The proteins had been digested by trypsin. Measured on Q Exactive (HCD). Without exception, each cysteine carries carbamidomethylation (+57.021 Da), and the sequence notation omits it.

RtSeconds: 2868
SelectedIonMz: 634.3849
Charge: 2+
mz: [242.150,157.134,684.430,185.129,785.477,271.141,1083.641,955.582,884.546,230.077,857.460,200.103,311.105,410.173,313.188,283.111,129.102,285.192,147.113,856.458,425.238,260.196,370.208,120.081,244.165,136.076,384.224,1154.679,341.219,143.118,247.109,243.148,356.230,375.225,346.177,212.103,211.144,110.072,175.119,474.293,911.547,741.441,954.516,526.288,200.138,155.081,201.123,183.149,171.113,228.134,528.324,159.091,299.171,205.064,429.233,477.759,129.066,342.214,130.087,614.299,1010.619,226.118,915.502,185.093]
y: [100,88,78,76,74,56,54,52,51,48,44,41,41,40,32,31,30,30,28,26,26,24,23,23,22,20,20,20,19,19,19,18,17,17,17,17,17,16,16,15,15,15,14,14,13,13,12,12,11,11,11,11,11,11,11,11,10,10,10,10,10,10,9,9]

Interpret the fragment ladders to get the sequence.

Precursor (2+) at m/z 634.3849: neutral mass 1266.755 Da.

y ladder, read from the C-terminal end, beginning with water plus a proton (19.018):
y1 147.113: +128.095 = K
y2 260.196: +113.083 = L/I
y3 375.225: +115.029 = D
y4 474.293: +99.068 = V
y6 684.430: +210.137 = a gap that fits L/I + P (order open)
y7 785.477: +101.047 = T
y8 884.546: +99.069 = V
y9 955.582: +71.036 = A
y(n) 1083.641: +128.059 = a gap that fits Q, or A + G (order open)
y(n) 1154.679: +71.038 = A
Step from the last y ion to MH+: 113.08 = L/I

Here is the b series, read from the N-terminus and starting from a proton (1.007):
b2 185.129: +184.122 = a gap that fits A + L/I (order open)
b3 242.150: +57.021 = G
b4 313.188: +71.038 = A
b5 384.224: +71.036 = A

Combined: LAGAAVT[gap 210.137]VDLK. These steps give only the mass of each gap. L is written for L/I.

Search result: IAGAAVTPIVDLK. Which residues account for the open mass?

210.137 = PI (calculated 210.137)
Total: 1266.755 Da calculated, 1266.755 Da from the precursor.

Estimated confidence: almost certain, 99%
Peak annotations: y1 (147.113); y2 (260.196); y3 (375.225); y4 (474.293); y6 (684.430); y7 (785.477); y8 (884.546); y9 (955.582); y11 (1083.641); y12 (1154.679); b2 (185.129); b3 (242.150); b4 (313.188); b5 (384.224); y1-H2O (129.102); y1-NH3 (130.087); a2 (157.134); a4 (285.192); a5 (356.230); int(AG) (129.066); int(AV-CO) (143.118); int(AV) (171.113); int(PI-CO) (183.149); int(AGA) (200.103); int(VT) (201.123); int(PI) (211.144); int(AGAA) (271.141); int(GAAV) (299.171); int(PIVD) (425.238)